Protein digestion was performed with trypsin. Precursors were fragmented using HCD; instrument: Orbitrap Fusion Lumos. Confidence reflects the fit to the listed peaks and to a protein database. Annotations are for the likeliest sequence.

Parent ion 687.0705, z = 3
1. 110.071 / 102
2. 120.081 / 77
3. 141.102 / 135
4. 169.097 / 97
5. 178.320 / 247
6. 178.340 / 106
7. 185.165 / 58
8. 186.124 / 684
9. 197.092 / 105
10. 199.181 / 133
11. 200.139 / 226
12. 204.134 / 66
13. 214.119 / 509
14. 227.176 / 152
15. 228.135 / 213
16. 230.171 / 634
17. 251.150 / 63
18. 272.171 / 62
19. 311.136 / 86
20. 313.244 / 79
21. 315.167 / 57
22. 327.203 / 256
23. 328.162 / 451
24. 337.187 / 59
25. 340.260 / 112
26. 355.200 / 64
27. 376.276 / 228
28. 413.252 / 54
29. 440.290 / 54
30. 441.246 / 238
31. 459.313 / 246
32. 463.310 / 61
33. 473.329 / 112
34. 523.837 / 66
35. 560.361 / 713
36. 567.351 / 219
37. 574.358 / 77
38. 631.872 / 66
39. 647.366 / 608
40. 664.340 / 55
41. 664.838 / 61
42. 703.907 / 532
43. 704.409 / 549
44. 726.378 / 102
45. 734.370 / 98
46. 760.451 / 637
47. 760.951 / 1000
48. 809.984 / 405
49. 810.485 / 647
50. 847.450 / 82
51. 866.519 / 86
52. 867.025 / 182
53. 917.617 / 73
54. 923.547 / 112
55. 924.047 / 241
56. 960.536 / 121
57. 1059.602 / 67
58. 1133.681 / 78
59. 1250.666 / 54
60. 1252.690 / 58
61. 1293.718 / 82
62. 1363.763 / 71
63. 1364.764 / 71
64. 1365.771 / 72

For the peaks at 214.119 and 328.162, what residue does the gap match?
The gap amounts to 114.043; the matching residue is asparagine (N) at residue mass 114.043.

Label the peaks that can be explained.
186.124 a(2), 197.092 b(2)-NH3, 199.181 internal-LL-CO, 200.139 internal-NL-CO, 214.119 b(2), 227.176 internal-LL, 228.135 internal-NL, 230.171 cleaved tag, 272.171 y(3)-NH3++, 311.136 b(3)-NH3, 327.203 internal-VNL, 328.162 b(3), 376.276 y(1), 413.252 a(4), 440.290 internal-NLVL, 441.246 b(4), 459.313 y(4)++, 463.310 y(2), 523.837 y(5)++, 560.361 y(3), 567.351 y(6)++, 647.366 y(7)++, 703.907 y(8)++, 704.409 y(8)++ isotope, 734.370 internal-C[Carbamidomethyl]SEK[TMT6plex], 760.451 y(9)++, 760.951 y(9)++ isotope, 809.984 y(10)++, 810.485 y(10)++ isotope, 866.519 y(11)++, 917.617 y(4), 923.547 y(12)++, 924.047 y(12)++ isotope, 1293.718 y(7)

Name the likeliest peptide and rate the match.
NVNLVLLC[Carbamidomethyl]SEK[TMT6plex]PSK[TMT6plex], 99%